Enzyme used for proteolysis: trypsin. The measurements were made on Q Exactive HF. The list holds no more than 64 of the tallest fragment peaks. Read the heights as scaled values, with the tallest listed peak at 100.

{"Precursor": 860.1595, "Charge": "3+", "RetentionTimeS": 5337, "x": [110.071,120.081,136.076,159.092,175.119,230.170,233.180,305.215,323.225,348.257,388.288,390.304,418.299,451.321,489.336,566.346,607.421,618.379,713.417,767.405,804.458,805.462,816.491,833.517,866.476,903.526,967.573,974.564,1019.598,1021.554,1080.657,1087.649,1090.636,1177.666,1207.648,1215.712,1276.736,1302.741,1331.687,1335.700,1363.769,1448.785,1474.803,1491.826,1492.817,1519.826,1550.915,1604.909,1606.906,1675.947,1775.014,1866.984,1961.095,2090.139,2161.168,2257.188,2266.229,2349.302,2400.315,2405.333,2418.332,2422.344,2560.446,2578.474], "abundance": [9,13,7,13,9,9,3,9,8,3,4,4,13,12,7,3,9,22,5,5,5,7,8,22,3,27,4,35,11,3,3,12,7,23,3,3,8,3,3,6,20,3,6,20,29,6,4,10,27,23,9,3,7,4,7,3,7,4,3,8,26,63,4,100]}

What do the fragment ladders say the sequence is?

Since the precursor at m/z 860.1595 has charge 3+, its neutral mass is 2577.457 Da.

y-ion ladder, read starting at the C-terminus, from H2O plus a proton (19.018):
y1 175.119: +156.101 = R
y2 607.421: +432.302 = K(+304.21)
y4 833.517: +226.096 = a gap consistent with E + P
y5 1019.598: +186.081 = W
y6 1090.636: +71.038 = A
y7 1177.666: +87.030 = S
y8 1276.736: +99.070 = V
y9 1363.769: +87.033 = S
y10 1491.826: +128.057 = Q
y11 1604.909: +113.083 = L/I
y12 1675.947: +71.038 = A
y13 1775.014: +99.067 = V
y14 1961.095: +186.081 = W
y15 2090.139: +129.044 = E
y16 2161.168: +71.029 = A
From the final y ion to the full peptide (MH+): 417.30 = L/I with the terminal +304.21

b ions, from the N-terminus, starting at a proton (1.007):
b1 418.299: +417.292 = L/I with the terminal +304.21
b2 489.336: +71.037 = A
b3 618.379: +129.043 = E
b4 804.458: +186.079 = W
b5 903.526: +99.068 = V
b6 974.564: +71.038 = A
b7 1087.649: +113.085 = L/I
b8 1215.712: +128.063 = Q
b9 1302.741: +87.029 = S

Sequence with mass gaps: [+304.2071]-LAEWVALQSVSAW<226.096>K[+304.2071]R. L = Leu or Ile.

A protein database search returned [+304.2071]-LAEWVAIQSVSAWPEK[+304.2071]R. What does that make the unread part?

PE accounts for the 226.096 gap (calc. 226.095).
Calculated mass 2577.456 Da; observed 2577.457 Da.

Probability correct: 0.99
Assignments: 159.092: imm(W), 175.119: y1, 305.215: intact tag, 390.304: a1, 418.299: b1, 489.336: b2, 607.421: y2, 618.379: b3, 804.458: b4, 816.491: y4-NH3, 833.517: y4, 903.526: b5, 974.564: b6, 1019.598: y5, 1087.649: b7, 1090.636: y6, 1177.666: y7, 1215.712: b8, 1276.736: y8, 1302.741: b9, 1363.769: y9, 1474.803: y10-NH3, 1491.826: y10, 1492.817: y10 M+1, 1604.909: y11, 1675.947: y12, 1775.014: y13, 1961.095: y14, 2090.139: y15, 2161.168: y16, 2578.474: precursor